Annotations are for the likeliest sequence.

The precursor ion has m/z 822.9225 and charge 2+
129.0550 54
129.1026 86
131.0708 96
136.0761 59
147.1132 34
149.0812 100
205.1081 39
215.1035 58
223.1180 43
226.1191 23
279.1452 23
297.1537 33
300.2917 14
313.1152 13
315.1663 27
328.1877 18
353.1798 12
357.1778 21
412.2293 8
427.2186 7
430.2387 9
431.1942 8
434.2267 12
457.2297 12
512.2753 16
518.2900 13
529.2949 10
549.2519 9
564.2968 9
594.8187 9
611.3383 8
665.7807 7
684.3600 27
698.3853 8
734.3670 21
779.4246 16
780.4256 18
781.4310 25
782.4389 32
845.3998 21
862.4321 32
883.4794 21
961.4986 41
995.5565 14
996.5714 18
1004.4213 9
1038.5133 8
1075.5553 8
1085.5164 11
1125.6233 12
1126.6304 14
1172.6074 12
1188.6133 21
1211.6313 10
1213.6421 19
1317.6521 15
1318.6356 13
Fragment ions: {"y1 +K": 147.1132, "y5": 518.2900, "y7 +SE": 734.3670, "y8 +Q": 862.4321, "y9 +V": 961.4986, "y11 +NL": 1188.6133, "y11++": 594.8187, "y12 +E": 1317.6521, "b2 +DV": 215.1035, "b3 +L": 328.1877, "b4 +E": 457.2297, "b6 +NL": 684.3600, "y1-H2O": 129.1026, "y3-H2O": 315.1663, "y8-NH3": 845.3998, "int LEN": 357.1778}
Match: DVLENLVQSEGKEGK
Est. probability: 99%
Modified residues: none
Chemical formula: C69H117N19O27
Intensity explained: 34%
Backbone bonds with an ion: 8 of 14
Protein match: PRE-binding protein (PF3D7_1011800, Q8IJS7)
Location: 851-865
Neutral mass: 1643.830 Da
Residues the ladder does not order: D1-V2, N5-L6, S9-E10, G11-G14

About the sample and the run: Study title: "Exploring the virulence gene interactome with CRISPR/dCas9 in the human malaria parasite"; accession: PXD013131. Taxon: Plasmodium falciparum 3D7. The study identifies proteins associated with var virulence gene regulatory elements in Plasmodium falciparum by targeting a tagged, catalytically inactive Cas9 to var promoters or introns, cross-linking, and immunoprecipitating chromatin for label-free proteomics. A non-targeted dCas9 strain served as background control, with replicate immunoprecipitations per strain. The sample: strain: 3D7. Proteolysis: trypsin. Instrument = Q Exactive HF-X; fragmentation = HCD.